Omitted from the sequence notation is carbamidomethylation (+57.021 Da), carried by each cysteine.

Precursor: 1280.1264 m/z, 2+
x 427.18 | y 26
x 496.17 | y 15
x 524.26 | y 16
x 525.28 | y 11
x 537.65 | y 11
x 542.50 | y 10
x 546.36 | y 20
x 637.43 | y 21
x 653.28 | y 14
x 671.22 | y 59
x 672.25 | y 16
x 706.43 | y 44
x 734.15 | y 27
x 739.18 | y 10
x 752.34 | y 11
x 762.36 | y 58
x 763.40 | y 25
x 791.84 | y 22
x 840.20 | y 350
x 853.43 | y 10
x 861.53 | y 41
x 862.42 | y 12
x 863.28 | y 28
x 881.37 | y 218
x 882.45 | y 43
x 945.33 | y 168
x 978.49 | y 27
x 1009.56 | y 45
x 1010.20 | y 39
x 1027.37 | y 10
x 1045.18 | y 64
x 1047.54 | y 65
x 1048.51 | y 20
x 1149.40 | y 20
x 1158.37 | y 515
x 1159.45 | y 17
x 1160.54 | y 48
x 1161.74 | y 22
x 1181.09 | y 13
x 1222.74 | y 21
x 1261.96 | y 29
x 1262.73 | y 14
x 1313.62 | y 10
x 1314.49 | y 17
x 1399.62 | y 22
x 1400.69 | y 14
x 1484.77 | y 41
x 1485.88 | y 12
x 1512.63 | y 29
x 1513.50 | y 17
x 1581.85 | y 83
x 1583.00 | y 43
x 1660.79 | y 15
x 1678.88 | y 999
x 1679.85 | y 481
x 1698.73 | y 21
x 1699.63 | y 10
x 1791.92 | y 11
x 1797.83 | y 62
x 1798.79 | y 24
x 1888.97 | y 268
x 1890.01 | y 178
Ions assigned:
* 546.36 = y4
* 762.36 = y6
* 861.53 = y7
* 1160.54 = y10
* 1581.85 = y14
* 1678.88 = y15
* 840.20 = y15++
* 1888.97 = y17
* 945.33 = y17++
* 1009.56 = y18++
* 1045.18 = y19++
* 1158.37 = y21++
* 1222.74 = y22++
* 671.22 = b6
* 881.37 = b8
* 978.49 = b9
* 1399.62 = b13
* 1512.63 = b14
* 1698.73 = b16
* 1797.83 = b17
* 653.28 = b6-H2O
* 863.28 = b8-H2O
* 672.25 = b6 isotope
* 763.40 = y6 isotope
* 862.42 = y7 isotope
* 882.45 = b8 isotope
* 1161.74 = y10 isotope
* 1400.69 = b13 isotope
* 1513.50 = b14 isotope
* 1583.00 = y14 isotope
* 1679.85 = y15 isotope
* 1699.63 = b16 isotope
* 1798.79 = b17 isotope
* 1890.01 = y17 isotope
Match: DEPEAEPLPPPVQLGEVSEEELR
Est. probability: 0.99
PTMs: none | Formula: C111H175N27O42 | Calculated monoisotopic mass: 2558.2388 Da | Mass error: -0.2 ppm | Bonds covered: 12 of 22 | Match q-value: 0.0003

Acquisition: This one is from Oryza sativa. Conditions of this sample: material: undifferentiated cultured cells; extract: tryptic digest. Enzymatic digestion was performed using trypsin. MS used: LTQ Orbitrap. Fragment m/z values are accurate only to about 0.5.